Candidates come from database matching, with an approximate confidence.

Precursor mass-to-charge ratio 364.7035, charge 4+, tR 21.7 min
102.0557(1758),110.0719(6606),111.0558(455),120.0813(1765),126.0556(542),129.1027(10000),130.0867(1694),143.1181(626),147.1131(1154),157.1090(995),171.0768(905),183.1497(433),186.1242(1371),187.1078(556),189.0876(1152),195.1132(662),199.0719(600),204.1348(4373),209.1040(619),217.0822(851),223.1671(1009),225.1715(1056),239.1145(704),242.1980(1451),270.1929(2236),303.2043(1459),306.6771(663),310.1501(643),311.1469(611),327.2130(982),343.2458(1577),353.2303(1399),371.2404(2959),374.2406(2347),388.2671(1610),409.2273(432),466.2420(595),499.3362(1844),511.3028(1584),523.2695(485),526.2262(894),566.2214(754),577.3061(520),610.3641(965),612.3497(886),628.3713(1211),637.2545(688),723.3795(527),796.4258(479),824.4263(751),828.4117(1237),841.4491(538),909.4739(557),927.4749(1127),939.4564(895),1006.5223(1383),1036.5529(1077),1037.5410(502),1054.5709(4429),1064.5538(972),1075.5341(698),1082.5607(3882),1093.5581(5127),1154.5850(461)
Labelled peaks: y1 (147.1131) | y2 (204.1348) | y3 (303.2043) | y4 (374.2406) | y5 (511.3028) | y6 (612.3497) | y6++ (306.6771) | b2 (270.1929) | b3 (371.2404) | b3++ (186.1242) | b4 (499.3362) | b9 (1082.5607) | b10++ (577.3061) | y1-H2O (129.1027) | y1-NH3 (130.0867) | y2-NH3 (187.1078) | y7-H2O (723.3795) | y9-H2O (939.4564) | b3-H2O (353.2303) | b5-H2O (610.3641) | b9-H2O (1064.5538) | a2 (242.1980) | a3 (343.2458) | a9 (1054.5709) | int ES-CO (189.0876) | int ES-H2O (199.0719) | int HA (209.1040) | int ES (217.0822) | int TH (239.1145) | int THA (310.1501) | imm(E) (102.0557) | imm(H) (110.0719)
Rank 1: RITKESETHAVGK
Probability: 99%
Modified residues: none; Formula: C61H106N20O21; Theoretical neutral mass: 1454.7841 Da; Error: +0.5 ppm; Share of listed intensity explained: 67%; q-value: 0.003; Protein: Dentin sialophosphoprotein (DSPP, Q9NZW4); Residues: 358-370; Residues the ladder does not order: R1-I2, E5-E7

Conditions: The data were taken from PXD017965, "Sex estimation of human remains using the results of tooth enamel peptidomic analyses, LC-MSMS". Species: Homo sapiens. The study tests whether LC-MS/MS peptidomics of tooth enamel can estimate the sex of human remains by detecting X- and Y-chromosome amelogenin peptides. Teeth from 23 individuals of different archaeological age, preservation state and tooth generation (deciduous and permanent) were acid-etched and analysed. Two teeth were etched three times in succession; the others were etched once. Recorded for this sample: material: tooth enamel (archaeological remains). There was no protease digestion in this experiment. MS/MS acquired on Q Exactive.